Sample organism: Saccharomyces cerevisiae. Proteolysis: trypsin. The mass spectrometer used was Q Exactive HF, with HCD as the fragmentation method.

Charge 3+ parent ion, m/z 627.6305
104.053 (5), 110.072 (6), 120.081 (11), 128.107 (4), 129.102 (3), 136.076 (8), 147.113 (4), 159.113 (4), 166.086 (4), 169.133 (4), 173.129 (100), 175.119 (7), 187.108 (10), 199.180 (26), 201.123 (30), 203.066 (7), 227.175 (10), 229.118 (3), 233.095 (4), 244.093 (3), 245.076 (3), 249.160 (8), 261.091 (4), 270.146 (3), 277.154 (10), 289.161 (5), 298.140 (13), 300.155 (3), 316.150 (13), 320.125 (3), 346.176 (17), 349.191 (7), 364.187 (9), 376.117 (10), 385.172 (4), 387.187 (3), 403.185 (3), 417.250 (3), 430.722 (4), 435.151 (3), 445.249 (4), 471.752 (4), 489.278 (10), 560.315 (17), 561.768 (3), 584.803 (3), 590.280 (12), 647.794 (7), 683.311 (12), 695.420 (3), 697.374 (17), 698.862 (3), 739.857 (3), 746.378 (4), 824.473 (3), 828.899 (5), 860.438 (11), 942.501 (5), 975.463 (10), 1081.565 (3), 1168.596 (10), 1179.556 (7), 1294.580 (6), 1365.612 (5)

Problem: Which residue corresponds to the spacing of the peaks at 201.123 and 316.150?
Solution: The residue matching the gap of 115.027 is aspartate (D), residue mass 115.027.

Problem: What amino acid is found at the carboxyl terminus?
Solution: Arginine, R.

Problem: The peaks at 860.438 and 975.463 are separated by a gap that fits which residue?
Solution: Gap: 115.025 | Match: aspartate (D) | Residue mass: 115.027

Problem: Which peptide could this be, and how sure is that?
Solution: SIDSLADGFDYHASINR
Confidence: 99%

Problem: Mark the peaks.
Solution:
175.119 → y1
289.161 → y2
489.278 → y4
560.315 → y5
697.374 → y6
349.191 → y6 2+
860.438 → y7
430.722 → y7 2+
975.463 → y8
561.768 → y9 2+
1179.556 → y10
590.280 → y10 2+
1294.580 → y11
647.794 → y11 2+
1365.612 → y12
683.311 → y12 2+
739.857 → y13 2+
201.123 → b2
316.150 → b3
403.185 → b4
298.140 → b3-H2O
385.172 → b4-H2O
173.129 → a2
203.066 → int. DS
229.118 → int. ID
244.093 → int. ADG
300.155 → int. LAD
320.125 → int. DGF
387.187 → int. DSLA
435.151 → int. DGFD
110.072 → immonium H
120.081 → immonium F
136.076 → immonium Y

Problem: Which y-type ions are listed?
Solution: y1, y2, y4, y5, y6, y7, y8, y9, y10, y11, y12 and y13.

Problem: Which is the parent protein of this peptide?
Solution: Ribosome-associated complex subunit SSZ1 (SSZ1, P38788), residues 282 to 298.